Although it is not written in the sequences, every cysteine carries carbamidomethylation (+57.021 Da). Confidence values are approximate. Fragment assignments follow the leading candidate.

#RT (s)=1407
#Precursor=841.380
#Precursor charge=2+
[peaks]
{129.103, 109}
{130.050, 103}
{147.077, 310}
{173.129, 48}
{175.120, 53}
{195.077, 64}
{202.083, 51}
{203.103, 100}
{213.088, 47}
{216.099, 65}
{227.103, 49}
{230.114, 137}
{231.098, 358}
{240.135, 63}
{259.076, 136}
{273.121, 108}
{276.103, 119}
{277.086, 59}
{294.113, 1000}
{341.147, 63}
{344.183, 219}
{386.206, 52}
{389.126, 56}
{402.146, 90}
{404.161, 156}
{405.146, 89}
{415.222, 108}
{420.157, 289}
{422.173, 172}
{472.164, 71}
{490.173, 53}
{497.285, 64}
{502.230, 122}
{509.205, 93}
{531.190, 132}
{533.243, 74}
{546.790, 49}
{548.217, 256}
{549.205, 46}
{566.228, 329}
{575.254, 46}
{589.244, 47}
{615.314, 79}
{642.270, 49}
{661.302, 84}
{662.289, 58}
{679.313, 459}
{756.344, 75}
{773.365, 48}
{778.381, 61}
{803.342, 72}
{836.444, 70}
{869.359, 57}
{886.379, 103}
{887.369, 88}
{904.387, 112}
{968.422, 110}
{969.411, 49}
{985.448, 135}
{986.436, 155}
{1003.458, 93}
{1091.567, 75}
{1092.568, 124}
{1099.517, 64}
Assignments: {"y1 +Q": 147.077, "y2 +M(+15.99)": 294.113, "y3 +Q": 422.173, "y4 +S": 509.205, "y5 +G": 566.228, "y6 +I": 679.313, "y7 +V": 778.381, "b2 +TE": 231.098, "b3 +L": 344.183, "b4 +A": 415.222, "b5 +C": 575.254, "b7 +NN": 803.342, "b8 +T": 904.387, "b9 +V": 1003.458, "y1-NH3": 130.050, "y2-CH4SO": 230.114, "y2-H2O": 276.103, "y2-NH3": 277.086, "y3-H2O": 404.161, "y3-NH3": 405.146, "y5-CH4SO": 502.230, "y5-H2O": 548.217, "y5-NH3": 549.205, "y6-CH4SO": 615.314, "y6-H2O": 661.302, "y6-NH3": 662.289, "b2-H2O": 213.088, "b8-H2O": 886.379, "b8-NH3": 887.369, "b9-H2O": 985.448, "b9-NH3": 986.436, "b10-NH3": 1099.517, "a2": 203.103, "int NT": 216.099, "int GSQ": 273.121, "int IGSQ": 386.206, "int CNN": 389.126, "int GSQM(+15.99)": 420.157, "int CNNT": 490.173}
Best candidate: TELACNNTVIGSQM(+15.99)Q - 99%
Modifications: oxidation on M14; Elemental formula: C66H112N20O27S2; Monoisotopic mass: 1680.7447 Da; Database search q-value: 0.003; Organism: Homo sapiens; Cleavage: one end was not made by the enzyme

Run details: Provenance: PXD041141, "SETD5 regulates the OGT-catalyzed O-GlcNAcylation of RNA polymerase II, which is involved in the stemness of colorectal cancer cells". Sample organism: Homo sapiens. Recorded for this sample: strain: HEK293T; material: cells, anti-FLAG immunoprecipitate (SETD5 gel band); genotype: Flag-SETD5 and OGT overexpression; treatment: Thiamet-G (OGA inhibitor); extract: anti-FLAG immunoprecipitation, in-gel tryptic digest. The protease here was trypsin. MS instrument: Orbitrap Fusion Lumos | fragmentation: HCD.